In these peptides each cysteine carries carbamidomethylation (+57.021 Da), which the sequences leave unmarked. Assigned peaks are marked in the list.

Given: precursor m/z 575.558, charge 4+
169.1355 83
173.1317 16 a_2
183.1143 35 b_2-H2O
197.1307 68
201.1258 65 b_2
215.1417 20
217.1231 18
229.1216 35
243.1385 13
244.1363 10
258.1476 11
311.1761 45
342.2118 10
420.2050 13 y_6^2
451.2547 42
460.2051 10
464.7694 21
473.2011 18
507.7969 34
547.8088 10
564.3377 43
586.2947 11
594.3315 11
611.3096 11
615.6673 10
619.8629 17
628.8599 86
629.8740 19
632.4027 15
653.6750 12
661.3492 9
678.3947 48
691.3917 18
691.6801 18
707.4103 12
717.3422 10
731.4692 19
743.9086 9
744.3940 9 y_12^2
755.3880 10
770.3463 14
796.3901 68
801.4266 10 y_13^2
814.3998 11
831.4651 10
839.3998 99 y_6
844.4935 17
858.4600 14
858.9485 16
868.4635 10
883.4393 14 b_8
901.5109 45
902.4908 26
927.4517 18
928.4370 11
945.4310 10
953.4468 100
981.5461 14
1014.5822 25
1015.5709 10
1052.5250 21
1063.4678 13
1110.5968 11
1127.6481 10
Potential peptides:
1. LSNHVFNALKQHAYSEERR [90%]
Elemental formula: C100H155N33O30 | Calculated monoisotopic mass: 2298.1618 Da | Cleavages seen: 5 of 18 | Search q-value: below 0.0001 | Taxon: Homo sapiens | Measured neutral mass: 2298.203 Da | Order not shown by the fragments: L1-S2, N3-F6, L9-A13, Y14-R19

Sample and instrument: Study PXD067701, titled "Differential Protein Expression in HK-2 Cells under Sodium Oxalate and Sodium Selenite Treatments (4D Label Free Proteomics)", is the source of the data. Organism: Homo sapiens. Protease: trypsin. Mass spectrometer: Q Exactive. Fragmentation method: HCD.